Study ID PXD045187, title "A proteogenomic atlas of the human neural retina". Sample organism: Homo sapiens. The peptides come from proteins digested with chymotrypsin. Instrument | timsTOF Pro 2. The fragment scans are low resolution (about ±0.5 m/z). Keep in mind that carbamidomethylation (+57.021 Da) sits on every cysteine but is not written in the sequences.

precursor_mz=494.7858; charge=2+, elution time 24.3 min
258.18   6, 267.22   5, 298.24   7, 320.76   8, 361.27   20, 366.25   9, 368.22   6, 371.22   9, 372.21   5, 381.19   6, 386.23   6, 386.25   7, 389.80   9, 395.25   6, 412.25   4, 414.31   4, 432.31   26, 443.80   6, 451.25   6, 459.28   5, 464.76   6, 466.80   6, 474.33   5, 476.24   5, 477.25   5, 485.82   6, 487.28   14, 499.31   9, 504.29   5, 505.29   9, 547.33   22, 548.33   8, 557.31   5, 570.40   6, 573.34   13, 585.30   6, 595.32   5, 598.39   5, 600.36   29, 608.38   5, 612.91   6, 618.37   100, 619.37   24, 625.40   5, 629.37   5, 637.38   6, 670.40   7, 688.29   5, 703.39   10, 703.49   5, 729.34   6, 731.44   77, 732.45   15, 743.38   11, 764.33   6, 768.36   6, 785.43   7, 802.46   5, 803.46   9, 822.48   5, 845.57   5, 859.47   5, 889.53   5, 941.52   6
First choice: SGLIADAKTL (near certain, 99%)
PTMs: none
Chemical formula: C43H77N11O15
Monoisotopic mass: 987.5601 Da
Error: -3.0 ppm
Explained intensity: 52%
Bond coverage: 5 of 9
Protein's organism: Homo sapiens
Precursor neutral mass: 987.557 Da
Order taken from the database: S1-L3, K8-L10
Ion assignments:
mz,ion
618.37,y6
731.44,y7
600.36,y6-18 or a7
432.31,y4
619.37,y6 iso1
547.33,y5
361.27,y3
732.45,y7 iso1
371.22,b4
366.25,y7^2
548.33,y5 iso1
258.18,b3
557.31,b6